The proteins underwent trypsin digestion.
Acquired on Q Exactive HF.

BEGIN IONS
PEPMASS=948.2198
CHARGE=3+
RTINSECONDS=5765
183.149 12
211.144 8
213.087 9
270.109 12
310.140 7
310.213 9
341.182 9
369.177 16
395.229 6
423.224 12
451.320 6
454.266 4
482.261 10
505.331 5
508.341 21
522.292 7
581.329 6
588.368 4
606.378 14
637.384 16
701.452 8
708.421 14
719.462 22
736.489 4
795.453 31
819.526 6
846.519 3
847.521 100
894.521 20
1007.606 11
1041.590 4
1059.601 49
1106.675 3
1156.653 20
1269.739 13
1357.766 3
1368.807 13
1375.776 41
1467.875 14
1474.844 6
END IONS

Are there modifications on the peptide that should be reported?
Yes, the peptide is modified: a TMTpro tag on the N-terminus and a TMTpro tag on K22.

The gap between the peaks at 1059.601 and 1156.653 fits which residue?
Gap: 97.052 | Match: proline (P) | Residue mass: 97.053

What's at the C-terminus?
Lysine (K).

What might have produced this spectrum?
[TMTpro]-SLTLQPDPIVVPGDVIVSAEGK[TMTpro]
Confidence: 0.99

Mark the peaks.
int PI-CO	183.149
int PI	211.144
int PD	213.087
int PGD	270.109
int PDP	310.140
int PIV	310.213
int VPGD	369.177
int PDPI	423.224
y1	451.320
int PGDVI	482.261
b2	505.331
y2	508.341
int PDPIV	522.292
int PGDVIV	581.329
b3-H2O	588.368
b3	606.378
y3	637.384
b4-H2O	701.452
y4	708.421
b4	719.462
y5	795.453
a5	819.526
b5	847.521
y6	894.521
y7	1007.606
b7-H2O	1041.590
b7	1059.601
y8	1106.675
b8	1156.653
b9	1269.739
y11-H2O	1357.766
b10	1368.807
y11	1375.776
b11	1467.875
y12	1474.844

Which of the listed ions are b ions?
b2, b3, b4, b5, b7, b8, b9, b10 and b11.

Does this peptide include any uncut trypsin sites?
Count: 0.

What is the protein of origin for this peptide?
Ganglioside GM2 activator (Gm2a, A0A8I6A5G9), residues 76 to 97.